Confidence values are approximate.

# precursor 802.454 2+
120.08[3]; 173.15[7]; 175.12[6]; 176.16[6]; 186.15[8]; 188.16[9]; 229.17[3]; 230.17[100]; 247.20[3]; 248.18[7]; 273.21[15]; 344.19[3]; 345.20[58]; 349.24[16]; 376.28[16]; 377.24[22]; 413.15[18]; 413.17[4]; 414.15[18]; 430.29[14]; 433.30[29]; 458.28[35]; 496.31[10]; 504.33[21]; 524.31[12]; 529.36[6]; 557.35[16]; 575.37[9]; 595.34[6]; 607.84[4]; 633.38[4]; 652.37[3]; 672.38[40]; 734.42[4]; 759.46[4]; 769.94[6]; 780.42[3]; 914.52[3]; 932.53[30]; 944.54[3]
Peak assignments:
230.17 whole tag
345.20 b1
376.28 y1
430.29 a2
433.30 y2
458.28 b2
504.33 y3
529.36 a3
557.35 b3
633.38 y4
672.38 b4
734.42 y5
914.52 y7-H2O
932.53 y7
Candidate sequences:
1. [TMT6plex]-DLVDPTTEAGK[TMT6plex]	99%
Mods: a TMT 6/10/11-plex tag on the N-terminus and a TMT 6/10/11-plex tag on K11
Elemental formula: C64[13C]8H120N14[15N]2O24
Calculated monoisotopic mass: 1602.8870 Da
Share of listed intensity explained: 64%
Bond coverage: 9 of 10
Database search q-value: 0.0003
Neutral mass: 1602.893 Da

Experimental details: The sample comes from Emiliania huxleyi. Digestion enzyme: trypsin. Mass spectrometer Q Exactive HF, fragmentation HCD.